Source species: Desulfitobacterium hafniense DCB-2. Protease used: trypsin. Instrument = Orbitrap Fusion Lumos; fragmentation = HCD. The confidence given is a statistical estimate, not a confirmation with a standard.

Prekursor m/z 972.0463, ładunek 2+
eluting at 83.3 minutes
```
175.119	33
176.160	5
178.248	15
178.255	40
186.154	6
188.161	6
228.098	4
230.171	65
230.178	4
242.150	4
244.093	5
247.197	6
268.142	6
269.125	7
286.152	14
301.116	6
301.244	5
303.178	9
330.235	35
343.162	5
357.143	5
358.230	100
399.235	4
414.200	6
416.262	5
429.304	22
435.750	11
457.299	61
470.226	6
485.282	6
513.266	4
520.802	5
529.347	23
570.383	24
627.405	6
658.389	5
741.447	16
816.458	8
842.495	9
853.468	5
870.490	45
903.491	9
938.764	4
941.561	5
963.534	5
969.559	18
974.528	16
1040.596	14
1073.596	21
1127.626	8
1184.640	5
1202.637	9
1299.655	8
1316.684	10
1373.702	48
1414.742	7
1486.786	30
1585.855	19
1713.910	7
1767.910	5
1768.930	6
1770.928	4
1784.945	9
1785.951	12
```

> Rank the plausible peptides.
- (tmt)-QVIGNEVASGTEIIQR [confident, 99%]

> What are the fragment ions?
m/z 175.12: y1
m/z 230.17: whole tag
m/z 242.15: int(IQ)
m/z 244.09: int(NE)
m/z 286.15: y2-NH3
m/z 301.12: int(GNE)
m/z 303.18: y2
m/z 330.24: a1
m/z 343.16: int(NEV)
m/z 358.23: b1
m/z 399.24: y3-NH3
m/z 414.20: int(IGNE)
m/z 416.26: y3
m/z 429.30: a2
m/z 457.30: b2
m/z 529.35: y4
m/z 570.38: b3
m/z 627.41: b4
m/z 658.39: y5
m/z 741.45: b5
m/z 816.46: y7
m/z 842.50: a6
m/z 853.47: b6-NH3
m/z 870.49: b6
m/z 903.49: y8
m/z 941.56: a7
m/z 963.53: prec-NH3²⁺
m/z 969.56: b7
m/z 974.53: y9
m/z 1040.60: b8
m/z 1073.60: y10
m/z 1127.63: b9
m/z 1184.64: b10
m/z 1202.64: y11
m/z 1299.66: y12-NH3
m/z 1316.68: y12
m/z 1373.70: y13
m/z 1414.74: b12
m/z 1486.79: y14
m/z 1585.86: y15